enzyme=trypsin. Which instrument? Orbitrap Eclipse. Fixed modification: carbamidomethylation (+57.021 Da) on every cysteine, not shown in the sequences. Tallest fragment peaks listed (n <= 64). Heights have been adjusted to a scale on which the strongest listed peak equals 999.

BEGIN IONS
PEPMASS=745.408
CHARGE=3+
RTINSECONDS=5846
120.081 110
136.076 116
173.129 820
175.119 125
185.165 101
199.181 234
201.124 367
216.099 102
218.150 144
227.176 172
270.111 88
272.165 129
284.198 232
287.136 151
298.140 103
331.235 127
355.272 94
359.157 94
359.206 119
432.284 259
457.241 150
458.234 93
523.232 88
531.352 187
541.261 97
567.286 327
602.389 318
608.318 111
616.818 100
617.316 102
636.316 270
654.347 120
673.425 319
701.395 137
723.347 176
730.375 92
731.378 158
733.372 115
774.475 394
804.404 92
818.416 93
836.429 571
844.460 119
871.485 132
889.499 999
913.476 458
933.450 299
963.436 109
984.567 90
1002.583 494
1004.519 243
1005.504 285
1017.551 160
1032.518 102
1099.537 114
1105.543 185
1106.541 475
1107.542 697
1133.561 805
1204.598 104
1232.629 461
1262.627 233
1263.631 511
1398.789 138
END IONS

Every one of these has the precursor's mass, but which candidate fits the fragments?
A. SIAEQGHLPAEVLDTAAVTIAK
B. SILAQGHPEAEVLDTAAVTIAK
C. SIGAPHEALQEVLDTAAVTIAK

Option A: SIAEQGHLPAEVLDTAAVTIAK.

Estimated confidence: very high, 99%
Assigned peaks: a2 at 173.13, b2 at 201.12, y2 at 218.15, int PAE at 298.14, y3 at 331.24, int DTAA at 359.16, y4 at 432.28, y5 at 531.35, b11++ at 567.29, y6 at 602.39, b12++ at 616.82, b12++ M+1 at 617.32, y7 at 673.43, b7 at 723.35, y8 at 774.48, b8-H2O at 818.42, b8 at 836.43, y9-H2O at 871.49, y9 at 889.50, y10-H2O at 984.57, y10 at 1002.58, b10 at 1004.52, y20++ at 1017.55, b11 at 1133.56, b12 at 1232.63, y14 at 1398.79